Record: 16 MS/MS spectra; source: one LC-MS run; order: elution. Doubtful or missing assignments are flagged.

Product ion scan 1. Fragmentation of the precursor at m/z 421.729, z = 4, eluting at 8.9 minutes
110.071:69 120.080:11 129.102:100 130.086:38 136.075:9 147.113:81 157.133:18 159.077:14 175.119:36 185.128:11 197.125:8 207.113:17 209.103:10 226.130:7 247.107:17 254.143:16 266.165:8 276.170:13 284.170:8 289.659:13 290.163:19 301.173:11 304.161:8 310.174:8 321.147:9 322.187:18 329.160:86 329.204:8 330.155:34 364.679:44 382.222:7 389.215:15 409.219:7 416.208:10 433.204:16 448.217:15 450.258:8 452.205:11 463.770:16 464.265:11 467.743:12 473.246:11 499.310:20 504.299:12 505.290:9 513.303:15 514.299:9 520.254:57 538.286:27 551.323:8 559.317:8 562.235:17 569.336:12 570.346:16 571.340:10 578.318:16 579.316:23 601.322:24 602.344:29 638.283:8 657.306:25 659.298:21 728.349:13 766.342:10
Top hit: KKEIKPSDVPEEER
Assignment confidence: 0.90
Protein: succinate dehydrogenase (Amuc_0985, B2UQS9)
Taxon: Akkermansia muciniphila
Residues whose order the peaks leave open: E3-D8, P10-E11
Peak assignments: 175.119: y1; 304.161: y2; 433.204: y3; 659.298: y5; 330.155: y5^2; 129.102: b2^2; 463.770: b8^2; 513.303: b9^2; 321.147: y5-18^2; 504.299: b9-18^2

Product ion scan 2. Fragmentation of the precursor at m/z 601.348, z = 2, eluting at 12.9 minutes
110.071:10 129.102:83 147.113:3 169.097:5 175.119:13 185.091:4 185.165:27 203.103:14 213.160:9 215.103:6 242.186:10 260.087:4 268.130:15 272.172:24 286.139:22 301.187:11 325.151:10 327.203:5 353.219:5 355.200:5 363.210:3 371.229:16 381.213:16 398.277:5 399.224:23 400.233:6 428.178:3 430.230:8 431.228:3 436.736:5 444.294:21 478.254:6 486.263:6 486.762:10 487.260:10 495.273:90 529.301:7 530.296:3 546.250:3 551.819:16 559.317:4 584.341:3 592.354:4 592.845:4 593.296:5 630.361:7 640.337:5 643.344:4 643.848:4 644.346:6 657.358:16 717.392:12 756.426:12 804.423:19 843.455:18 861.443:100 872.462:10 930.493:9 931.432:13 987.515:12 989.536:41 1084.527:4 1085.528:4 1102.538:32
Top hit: VLKGSSADGVLR
Assignment confidence: 0.99
Protein: 2-alkenal reductase (Amuc_0669, B2UPX1)
Taxon: Akkermansia muciniphila
Residues whose order the peaks leave open: G9-L11
Peak assignments: 175.119: y1; 444.294: y4; 559.317: y5; 630.361: y6; 717.392: y7; 804.423: y8; 861.443: y9; 431.228: y9^2; 989.536: y10; 495.273: y10^2; 551.819: y11^2; 213.160: b2; 398.277: b4; 486.263: y10-18^2; 486.762: y10-17^2; 185.165: a2; 592.354: p-18^2; 592.845: p-17^2; 242.186: int(LK); 487.260: y10-17^2 iso1

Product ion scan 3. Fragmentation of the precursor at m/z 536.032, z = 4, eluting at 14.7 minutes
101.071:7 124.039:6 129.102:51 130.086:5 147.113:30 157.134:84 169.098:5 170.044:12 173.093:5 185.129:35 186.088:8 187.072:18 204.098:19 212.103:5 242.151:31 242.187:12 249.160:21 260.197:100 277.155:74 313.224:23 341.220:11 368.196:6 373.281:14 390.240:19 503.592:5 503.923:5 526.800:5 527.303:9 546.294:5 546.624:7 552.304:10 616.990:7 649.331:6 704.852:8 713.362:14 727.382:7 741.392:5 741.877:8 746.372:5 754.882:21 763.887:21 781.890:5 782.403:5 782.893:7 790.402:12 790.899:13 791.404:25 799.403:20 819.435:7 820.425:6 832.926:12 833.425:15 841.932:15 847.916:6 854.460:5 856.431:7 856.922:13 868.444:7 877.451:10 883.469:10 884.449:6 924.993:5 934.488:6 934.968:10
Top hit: ALGVPMREPKKAEETQTANA
Assignment confidence: 0.90
Protein: Large ribosomal subunit protein uL5 (rplE, B2UQM3)
Taxon: Akkermansia muciniphila
Residues whose order the peaks leave open: A1-L2, P5-E8, P9-T15, T17-A18, N19-A20
Peak assignments: 204.098: y2; 185.129: b2; 242.151: b3; 341.220: b4; 854.460: b8; 819.435: b15^2; 546.624: b15^3; 883.469: b16^2; 186.088: y2-18; 187.072: y2-17; 934.488: b9-17; 924.993: b17-18^2; 157.134: a2; 313.224: a4; 101.071: imm. Q

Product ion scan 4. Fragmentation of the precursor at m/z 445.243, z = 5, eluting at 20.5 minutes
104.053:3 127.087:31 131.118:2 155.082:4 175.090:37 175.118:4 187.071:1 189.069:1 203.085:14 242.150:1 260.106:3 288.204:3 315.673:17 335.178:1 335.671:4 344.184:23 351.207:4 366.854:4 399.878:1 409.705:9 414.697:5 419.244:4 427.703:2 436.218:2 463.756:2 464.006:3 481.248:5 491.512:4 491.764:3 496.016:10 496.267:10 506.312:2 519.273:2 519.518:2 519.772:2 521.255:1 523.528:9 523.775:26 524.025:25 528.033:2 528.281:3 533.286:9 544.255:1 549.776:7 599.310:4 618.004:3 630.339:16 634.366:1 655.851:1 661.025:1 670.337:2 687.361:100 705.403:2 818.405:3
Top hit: LQEGERAKLVHMEERLGAR
Assignment confidence: 0.90
Protein: Chaperone protein ClpB (clpB, B2UQD4)
Taxon: Akkermansia muciniphila
Residues whose order the peaks leave open: L1-Q2, G4-K8, M12-E13, E14-A18
Peak assignments: 175.118: y1; 351.207: y6^2; 481.248: y8^2; 549.776: y9^2; 366.854: y9^3; 599.310: y10^2; 399.878: y10^3; 655.851: y11^2; 618.004: y16^3; 661.025: y17^3; 242.150: b2; 104.053: imm. M
Looks chimeric with: AMGPNMLR, 2+, precursor 445.22. Ions: 203.085: b2; 260.106: b3; 288.204: y2; 419.244: y3; 533.286: y4; 630.339: y5; 687.361: y6; 818.405: y7

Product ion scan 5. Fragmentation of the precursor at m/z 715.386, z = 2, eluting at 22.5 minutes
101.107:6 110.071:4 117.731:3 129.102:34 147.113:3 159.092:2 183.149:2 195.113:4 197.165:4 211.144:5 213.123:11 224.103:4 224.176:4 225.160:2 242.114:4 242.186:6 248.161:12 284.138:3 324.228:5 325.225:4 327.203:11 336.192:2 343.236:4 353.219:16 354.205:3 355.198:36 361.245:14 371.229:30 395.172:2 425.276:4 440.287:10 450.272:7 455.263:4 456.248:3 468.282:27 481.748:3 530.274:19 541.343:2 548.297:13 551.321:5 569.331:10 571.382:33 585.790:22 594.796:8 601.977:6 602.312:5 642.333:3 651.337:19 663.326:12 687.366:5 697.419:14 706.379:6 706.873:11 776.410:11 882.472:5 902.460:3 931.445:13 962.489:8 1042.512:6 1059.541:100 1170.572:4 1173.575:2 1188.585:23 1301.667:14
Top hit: KLEPWIDNMRK
Assignment confidence: 0.99
Protein: Thioredoxin domain (Amuc_1841, B2UN47)
Taxon: Akkermansia muciniphila
Residues whose order the peaks leave open: N8-R10
Peak assignments: 147.113: y1; 548.297: y4; 663.326: y5; 776.410: y6; 962.489: y7; 481.748: y7^2; 1059.541: y8; 530.274: y8^2; 1188.585: y9; 594.796: y9^2; 1301.667: y10; 651.337: y10^2; 242.186: b2; 371.229: b3; 468.282: b4; 882.472: b7; 642.333: b10^2; 129.102: y1-18; 1042.512: y8-17; 1170.572: y9-18; 585.790: y9-18^2; 224.176: b2-18; 225.160: b2-17; 353.219: b3-18; 354.205: b3-17; 450.272: b4-18; 101.107: a1; 343.236: a3; 440.287: a4; 706.379: p-18^2; 706.873: p-17^2; 284.138: int(PW); 159.092: imm. W

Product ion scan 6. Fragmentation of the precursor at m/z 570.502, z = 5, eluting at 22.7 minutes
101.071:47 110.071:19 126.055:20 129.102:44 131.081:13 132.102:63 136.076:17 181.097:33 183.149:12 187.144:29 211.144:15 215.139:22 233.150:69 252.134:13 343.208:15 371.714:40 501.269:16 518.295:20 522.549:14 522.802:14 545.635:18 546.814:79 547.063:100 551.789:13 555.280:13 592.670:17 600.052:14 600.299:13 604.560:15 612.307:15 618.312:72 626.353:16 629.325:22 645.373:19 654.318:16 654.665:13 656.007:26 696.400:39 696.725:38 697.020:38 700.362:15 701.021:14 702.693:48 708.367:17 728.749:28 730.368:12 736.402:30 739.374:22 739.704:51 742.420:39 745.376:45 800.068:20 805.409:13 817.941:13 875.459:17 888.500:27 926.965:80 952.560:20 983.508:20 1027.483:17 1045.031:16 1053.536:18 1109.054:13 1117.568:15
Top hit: QQMTKLKVYAGASHPHEAQQPTAITL
Assignment confidence: 0.60
Other contenders: another sequence or form (confidence 0.40)
Peak assignments: 132.102: y1; 233.150: y2; 1053.536: b19^2; 702.693: b19^3; 1117.568: b20^2; 745.376: b20^3; 215.139: y2-18; 1045.031: b19-17^2; 1109.054: b20-17^2; 101.071: a1; 110.071: imm. H; 136.076: imm. Y

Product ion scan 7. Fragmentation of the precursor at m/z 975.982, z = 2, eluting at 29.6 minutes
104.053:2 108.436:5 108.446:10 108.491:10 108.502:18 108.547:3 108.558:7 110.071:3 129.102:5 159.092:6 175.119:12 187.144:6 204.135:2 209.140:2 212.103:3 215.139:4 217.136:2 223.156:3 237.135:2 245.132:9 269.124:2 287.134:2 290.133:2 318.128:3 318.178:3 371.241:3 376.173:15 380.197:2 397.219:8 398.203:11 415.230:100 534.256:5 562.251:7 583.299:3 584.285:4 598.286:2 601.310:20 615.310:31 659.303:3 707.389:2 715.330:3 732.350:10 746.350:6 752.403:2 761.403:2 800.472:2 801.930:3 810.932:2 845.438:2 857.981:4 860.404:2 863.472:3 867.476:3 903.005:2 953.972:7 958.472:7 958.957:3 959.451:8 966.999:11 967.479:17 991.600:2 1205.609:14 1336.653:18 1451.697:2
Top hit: LTREDMPNMGVNAFTVR
Assignment confidence: 0.99
Protein: Alpha-2-macroglobulin domain protein (Amuc_1565, B2ULJ9)
Taxon: Akkermansia muciniphila
Residues whose order the peaks leave open: L1-T2, E4-D5, P7-M9, G10-V11, N12-A13, F14-V16
Peak assignments: 175.119: y1; 707.389: y6; 863.472: y8; 1205.609: y11; 1336.653: y12; 215.139: b2; 371.241: b3; 615.310: b5; 746.350: b6; 715.330: b13^2; 860.404: y15-17^2; 598.286: b5-17; 187.144: a2; 104.053: imm. M

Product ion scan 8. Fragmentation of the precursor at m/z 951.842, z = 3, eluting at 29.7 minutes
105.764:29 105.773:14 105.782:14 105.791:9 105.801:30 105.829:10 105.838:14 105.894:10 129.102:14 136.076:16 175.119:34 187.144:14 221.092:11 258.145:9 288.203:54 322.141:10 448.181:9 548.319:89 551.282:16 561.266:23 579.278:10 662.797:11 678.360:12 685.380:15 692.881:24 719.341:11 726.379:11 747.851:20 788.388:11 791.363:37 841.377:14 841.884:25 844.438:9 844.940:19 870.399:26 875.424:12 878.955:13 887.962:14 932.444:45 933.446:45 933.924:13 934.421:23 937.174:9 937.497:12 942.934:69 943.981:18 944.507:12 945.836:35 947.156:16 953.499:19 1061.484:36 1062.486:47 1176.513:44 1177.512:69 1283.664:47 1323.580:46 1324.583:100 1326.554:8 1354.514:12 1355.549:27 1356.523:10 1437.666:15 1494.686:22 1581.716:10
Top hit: AGTSSKEELVPVRDGEQAALREIEIR
Assignment confidence: 0.60
Other contenders: another sequence or form (confidence 0.40)
Peak assignments: 175.119: y1; 288.203: y2; 692.881: y12^2; 1283.664: b24^2; 726.379: b14-18^2; 945.836: p-18^3
Looks chimeric with: YGTSGLFDEGSCHPYLR, 2+, precursor 951.43. Ions: 221.092: b2; 322.141: b3; 548.319: y4; 579.278: b6; 685.380: y5; 788.388: y6; 841.377: b8; 875.424: y7; 932.444: y8; 1061.484: y9; 1176.513: y10; 1323.580: y11

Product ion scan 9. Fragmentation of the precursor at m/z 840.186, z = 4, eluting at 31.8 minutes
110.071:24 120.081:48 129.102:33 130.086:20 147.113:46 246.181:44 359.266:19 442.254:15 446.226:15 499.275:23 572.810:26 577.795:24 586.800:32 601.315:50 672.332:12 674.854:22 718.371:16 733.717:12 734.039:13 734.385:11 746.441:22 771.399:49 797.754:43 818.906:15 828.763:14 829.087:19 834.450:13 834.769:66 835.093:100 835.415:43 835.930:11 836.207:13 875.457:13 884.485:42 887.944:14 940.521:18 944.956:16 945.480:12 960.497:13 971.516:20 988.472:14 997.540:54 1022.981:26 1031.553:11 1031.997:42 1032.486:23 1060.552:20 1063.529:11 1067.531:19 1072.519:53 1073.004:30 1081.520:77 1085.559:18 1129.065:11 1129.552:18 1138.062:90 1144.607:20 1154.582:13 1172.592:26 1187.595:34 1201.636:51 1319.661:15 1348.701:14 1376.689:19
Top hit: RPGSEAVHGIKTVSDVEELGHVDAALLCTPTR
Assignment confidence: 0.60
Other contenders: another sequence or form (confidence 0.40)
Peak assignments: 1060.552: y10; 446.226: b9^2; 733.717: b21^3; 828.763: b24^3; 835.930: p-17^4; 110.071: imm. H
Looks chimeric with: ETRVDAVLSNSFGFGGHNSSVIVK, 3+, precursor 840.77. Ions: 147.113: y1; 246.181: y2; 359.266: y3; 672.332: b6; 746.441: y7; 771.399: b7; 884.485: b8; 940.521: y9; 971.516: b9; 997.540: y10; 1085.559: b10; 1144.607: y11; 1172.592: b11; 1201.636: y12; 1319.661: b12; 1348.701: y13; 1376.689: b13

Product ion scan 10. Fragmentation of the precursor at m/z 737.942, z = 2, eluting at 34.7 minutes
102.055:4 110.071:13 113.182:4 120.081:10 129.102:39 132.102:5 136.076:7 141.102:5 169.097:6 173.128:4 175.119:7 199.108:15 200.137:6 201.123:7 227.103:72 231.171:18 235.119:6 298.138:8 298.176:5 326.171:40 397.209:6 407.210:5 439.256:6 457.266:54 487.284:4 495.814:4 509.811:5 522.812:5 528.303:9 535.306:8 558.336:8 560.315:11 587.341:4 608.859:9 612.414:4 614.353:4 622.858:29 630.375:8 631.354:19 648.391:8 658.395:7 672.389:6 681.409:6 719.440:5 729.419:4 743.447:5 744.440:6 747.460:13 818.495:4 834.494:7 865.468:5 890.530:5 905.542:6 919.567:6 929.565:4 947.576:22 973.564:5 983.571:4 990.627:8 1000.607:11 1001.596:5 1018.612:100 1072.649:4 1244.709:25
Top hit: KFMKIVSLAPEVL
Assignment confidence: 0.99
Protein: Large ribosomal subunit protein uL14 (rplN, B2UMS9)
Taxon: Akkermansia muciniphila
Residues whose order the peaks leave open: K1-M3
Peak assignments: 132.102: y1; 231.171: y2; 457.266: y4; 528.303: y5; 407.210: b3; 535.306: b4; 648.391: b5; 747.460: b6; 834.494: b7; 947.576: b8; 1018.612: b9; 509.811: b9^2; 558.336: b10^2; 1244.709: b11; 622.858: b11^2; 672.389: b12^2; 439.256: y4-18; 630.375: b5-18; 929.565: b8-18; 1000.607: b9-18; 729.419: p-17^2; 141.102: int(AP-28); 169.097: int(AP); 173.128: int(SL-28); 199.108: int(PE-28); 201.123: int(SL); 227.103: int(PE); 298.138: int(APE); 326.171: int(PEV); 397.209: int(APEV); 102.055: imm. E; 120.081: imm. F

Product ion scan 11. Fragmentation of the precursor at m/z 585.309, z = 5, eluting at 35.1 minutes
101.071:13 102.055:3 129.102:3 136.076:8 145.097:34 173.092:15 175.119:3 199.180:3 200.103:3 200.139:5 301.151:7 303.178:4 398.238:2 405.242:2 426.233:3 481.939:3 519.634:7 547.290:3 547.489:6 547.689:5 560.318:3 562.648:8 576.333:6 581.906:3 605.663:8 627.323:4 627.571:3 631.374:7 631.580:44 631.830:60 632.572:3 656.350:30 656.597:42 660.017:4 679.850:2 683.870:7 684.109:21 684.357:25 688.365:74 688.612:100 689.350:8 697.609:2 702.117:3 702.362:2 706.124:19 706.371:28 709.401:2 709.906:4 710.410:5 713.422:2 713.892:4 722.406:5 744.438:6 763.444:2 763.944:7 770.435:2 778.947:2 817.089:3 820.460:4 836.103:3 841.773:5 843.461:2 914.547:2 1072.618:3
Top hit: TAQVPREYYEELTETVRVGLREQR
Assignment confidence: 0.99
Protein: Uncharacterized protein (Amuc_1473, B2UL22)
Taxon: Akkermansia muciniphila
Residues whose order the peaks leave open: T1-A2, P5-Y8, T13-E14, T15-R17, V18-E22
Peak assignments: 175.119: y1; 303.178: y2; 405.242: y10^3; 722.406: y12^2; 481.939: y12^3; 778.947: y13^2; 519.634: y13^3; 843.461: y14^2; 562.648: y14^3; 605.663: y15^3; 660.017: y16^3; 841.773: y20^3; 173.092: b2; 301.151: b3; 689.350: b17^3; 713.892: y12-17^2; 770.435: y13-17^2; 145.097: a2; 581.906: p-17^5; 101.071: imm. Q; 102.055: imm. E; 136.076: imm. Y

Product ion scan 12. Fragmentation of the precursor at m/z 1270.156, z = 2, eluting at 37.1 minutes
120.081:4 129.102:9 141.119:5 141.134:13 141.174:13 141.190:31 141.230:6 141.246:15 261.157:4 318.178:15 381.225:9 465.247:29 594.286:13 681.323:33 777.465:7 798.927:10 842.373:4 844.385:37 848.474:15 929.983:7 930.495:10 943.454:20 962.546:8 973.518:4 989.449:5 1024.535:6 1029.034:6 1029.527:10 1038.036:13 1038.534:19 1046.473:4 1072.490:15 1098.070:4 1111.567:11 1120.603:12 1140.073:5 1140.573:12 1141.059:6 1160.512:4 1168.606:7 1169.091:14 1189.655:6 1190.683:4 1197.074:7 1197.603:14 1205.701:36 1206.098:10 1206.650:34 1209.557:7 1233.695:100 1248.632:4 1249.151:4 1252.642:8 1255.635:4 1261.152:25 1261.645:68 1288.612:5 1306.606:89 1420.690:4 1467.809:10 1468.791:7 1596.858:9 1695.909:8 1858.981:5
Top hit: [Gln->pyro-Glu]-QLRPVSIANGTIPHEVYSEFGGGK
Assignment confidence: 0.99
Protein: Small ribosomal subunit protein uS5 (rpsE, B2UQM7)
Taxon: Akkermansia muciniphila
Residues whose order the peaks leave open: Q1-R3, P4-I7, A8-N9, G10-T11, G22-K24
Peak assignments: 261.157: y3; 318.178: y4; 465.247: y5; 594.286: y6; 681.323: y7; 844.385: y8; 943.454: y9; 1072.490: y10; 1209.557: y11; 1306.606: y12; 381.225: b3; 777.465: b7; 962.546: b9; 1120.603: b11; 1233.695: b12; 1467.809: b14; 1596.858: b15; 798.927: b15^2; 1695.909: b16; 848.474: b16^2; 1858.981: b17; 929.983: b17^2; 973.518: b18^2; 1038.036: b19^2; 1111.567: b20^2; 1140.073: b21^2; 129.102: y1-18; 1288.612: y12-18; 1029.034: b19-18^2; 1029.527: b19-17^2; 1205.701: a12; 1261.152: p-18^2; 1261.645: p-17^2; 120.081: imm. F; 1038.534: b19^2 iso1; 1140.573: b21^2 iso1

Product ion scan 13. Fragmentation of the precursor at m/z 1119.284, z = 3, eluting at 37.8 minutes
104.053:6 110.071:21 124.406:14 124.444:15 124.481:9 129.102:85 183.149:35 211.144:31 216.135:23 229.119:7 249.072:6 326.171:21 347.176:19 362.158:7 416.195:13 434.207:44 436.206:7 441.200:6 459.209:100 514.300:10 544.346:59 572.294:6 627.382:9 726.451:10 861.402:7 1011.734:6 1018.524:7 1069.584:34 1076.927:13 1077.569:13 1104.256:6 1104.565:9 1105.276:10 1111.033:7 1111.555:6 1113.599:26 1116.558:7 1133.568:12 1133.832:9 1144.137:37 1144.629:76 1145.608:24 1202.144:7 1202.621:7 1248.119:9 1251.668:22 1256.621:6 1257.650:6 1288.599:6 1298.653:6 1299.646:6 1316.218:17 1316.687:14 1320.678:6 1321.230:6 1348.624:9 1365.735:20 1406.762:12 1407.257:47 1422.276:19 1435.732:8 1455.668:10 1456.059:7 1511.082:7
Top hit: KTGNILVEVDPKYFRPAEVEQLLGDPTKAK
Assignment confidence: 0.60
Other contenders: another sequence or form (confidence 0.40)
Peak assignments: 544.346: y5; 1144.137: y20^2; 514.300: b5; 627.382: b6; 726.451: b7; 1069.584: b10; 1406.762: b25^2; 129.102: y1-18; 1113.599: p-17^3; 1144.629: y20^2 iso1

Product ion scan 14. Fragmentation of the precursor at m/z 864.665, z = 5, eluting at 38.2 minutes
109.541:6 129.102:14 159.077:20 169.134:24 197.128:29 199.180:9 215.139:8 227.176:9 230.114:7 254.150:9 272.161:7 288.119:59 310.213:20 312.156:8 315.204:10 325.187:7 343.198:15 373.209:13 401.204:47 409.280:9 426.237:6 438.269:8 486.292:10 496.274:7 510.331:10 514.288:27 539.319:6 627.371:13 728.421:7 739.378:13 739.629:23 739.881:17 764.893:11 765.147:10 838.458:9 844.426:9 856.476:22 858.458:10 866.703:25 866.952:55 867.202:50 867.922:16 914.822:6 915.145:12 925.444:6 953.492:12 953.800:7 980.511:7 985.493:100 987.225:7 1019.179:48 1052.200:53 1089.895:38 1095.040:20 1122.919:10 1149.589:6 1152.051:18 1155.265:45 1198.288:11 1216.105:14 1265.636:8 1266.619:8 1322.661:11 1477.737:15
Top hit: TGEIILTGAPVIVTPDVIVKNPNKDAFIRVYSNGNMYGSR
Assignment confidence: 0.90
Protein: Organic solvent tolerance-like N-terminal domain-containing protein (Amuc_0678, B2UPY0)
Taxon: Akkermansia muciniphila
Residues whose order the peaks leave open: T1-G2, G8-A9, P15-D16, V17-I18, P22-K24, A26-R40
Peak assignments: 867.922: y15^2; 925.444: y16^2; 1095.040: y19^2; 1152.051: y20^2; 1216.105: y21^2; 1265.636: y22^2; 914.822: y24^3; 1477.737: y26^2; 985.493: y26^3; 1019.179: y27^3; 1052.200: y28^3; 1089.895: y29^3; 1122.919: y30^3; 1155.265: y31^3; 159.077: b2; 288.119: b3; 401.204: b4; 514.288: b5; 627.371: b6; 728.421: b7; 856.476: b9; 496.274: b5-18; 838.458: b9-18; 373.209: a4; 486.292: a5; 169.134: int(PV-28); 197.128: int(PV); 199.180: int(II-28); 215.139: int(LT); 227.176: int(II); 230.114: int(TGA); 254.150: int(LTG-18); 272.161: int(LTG); 310.213: int(PVI); 312.156: int(PDV); 325.187: int(GAPV); 343.198: int(LTGA); 409.280: int(PVIV); 510.331: int(PVIVT)

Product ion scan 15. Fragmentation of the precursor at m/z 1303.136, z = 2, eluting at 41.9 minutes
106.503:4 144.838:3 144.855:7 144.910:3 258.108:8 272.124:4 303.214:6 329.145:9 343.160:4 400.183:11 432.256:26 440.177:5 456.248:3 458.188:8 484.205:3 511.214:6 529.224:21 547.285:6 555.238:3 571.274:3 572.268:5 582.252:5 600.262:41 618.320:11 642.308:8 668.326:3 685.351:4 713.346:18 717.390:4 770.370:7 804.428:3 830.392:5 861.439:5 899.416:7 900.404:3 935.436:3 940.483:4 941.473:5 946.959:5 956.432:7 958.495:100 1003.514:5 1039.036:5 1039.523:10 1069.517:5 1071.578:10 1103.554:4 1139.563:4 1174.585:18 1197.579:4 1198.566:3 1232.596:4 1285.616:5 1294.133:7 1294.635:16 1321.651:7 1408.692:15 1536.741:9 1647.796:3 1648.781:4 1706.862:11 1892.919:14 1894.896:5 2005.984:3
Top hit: AADAAEAIGEGLQSFCIPGSVADERK
Assignment confidence: 0.99
Protein: GGGtGRT protein (Amuc_1903, B2UNK1)
Taxon: Akkermansia muciniphila
Residues whose order the peaks leave open: A1-D3, R25-K26
Peak assignments: 303.214: y2; 432.256: y3; 547.285: y4; 618.320: y5; 717.390: y6; 804.428: y7; 861.439: y8; 958.495: y9; 1071.578: y10; 1174.585: y11; 1321.651: y12; 1408.692: y13; 1536.741: y14; 1706.862: y16; 1892.919: y18; 946.959: y18^2; 2005.984: y19; 1003.514: y19^2; 1039.036: y20^2; 1103.554: y21^2; 258.108: b3; 329.145: b4; 400.183: b5; 529.224: b6; 600.262: b7; 713.346: b8; 770.370: b9; 899.416: b10; 956.432: b11; 1069.517: b12; 1197.579: b13; 940.483: y9-18; 941.473: y9-17; 511.214: b6-18; 582.252: b7-18; 572.268: a7; 685.351: a8; 1294.133: p-18^2; 1294.635: p-17^2; 272.124: int(AAE); 343.160: int(AAEA)

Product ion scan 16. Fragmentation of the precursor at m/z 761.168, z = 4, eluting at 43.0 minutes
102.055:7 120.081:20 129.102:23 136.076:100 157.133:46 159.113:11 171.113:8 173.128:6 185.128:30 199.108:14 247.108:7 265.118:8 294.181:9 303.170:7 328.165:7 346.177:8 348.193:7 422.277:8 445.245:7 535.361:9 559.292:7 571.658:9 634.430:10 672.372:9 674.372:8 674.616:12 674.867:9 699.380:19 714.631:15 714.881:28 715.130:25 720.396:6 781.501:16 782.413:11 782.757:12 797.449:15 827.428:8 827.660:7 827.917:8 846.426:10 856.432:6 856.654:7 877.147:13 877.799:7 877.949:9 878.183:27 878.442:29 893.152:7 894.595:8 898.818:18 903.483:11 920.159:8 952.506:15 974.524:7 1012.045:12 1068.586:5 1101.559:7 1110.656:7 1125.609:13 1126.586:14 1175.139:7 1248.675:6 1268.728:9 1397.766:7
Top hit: ALYPTFVNIGDKEPVEGTSELFVLKFK
Assignment confidence: 0.90
Protein: Glycoside hydrolase family 31 (Amuc_1008, B2UQU9)
Taxon: Akkermansia muciniphila
Residues whose order the peaks leave open: A1-L2, G10-E13, P14-V15, G17-T18, S19-L21, F26-K27
Peak assignments: 294.181: y2; 422.277: y3; 535.361: y4; 634.430: y5; 781.501: y6; 1110.656: y9; 1268.728: y11; 1397.766: y12; 797.449: y14^2; 1012.045: y18^2; 1068.586: y19^2; 1125.609: y20^2; 1175.139: y21^2; 1248.675: y22^2; 898.818: y24^3; 715.130: y25^4; 185.128: b2; 348.193: b3; 445.245: b4; 129.102: y1-18; 974.524: y17-18^2; 157.133: a2; 171.113: int(IG); 199.108: int(PT); 328.165: int(PTF-18); 346.177: int(PTF); 559.292: int(PTFVN); 672.372: int(PTFVNI); 102.055: imm. E; 120.081: imm. F; 136.076: imm. Y

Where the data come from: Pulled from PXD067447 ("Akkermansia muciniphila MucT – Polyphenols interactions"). The sample originates from Akkermansia muciniphila ATCC BAA-835. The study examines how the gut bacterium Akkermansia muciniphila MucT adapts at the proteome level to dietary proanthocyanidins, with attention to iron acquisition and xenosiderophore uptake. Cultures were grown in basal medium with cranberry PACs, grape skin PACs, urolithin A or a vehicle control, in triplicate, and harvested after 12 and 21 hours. The peptides result from digestion with trypsin. MS2 spectra: HCD, acquired on Orbitrap Exploris 480.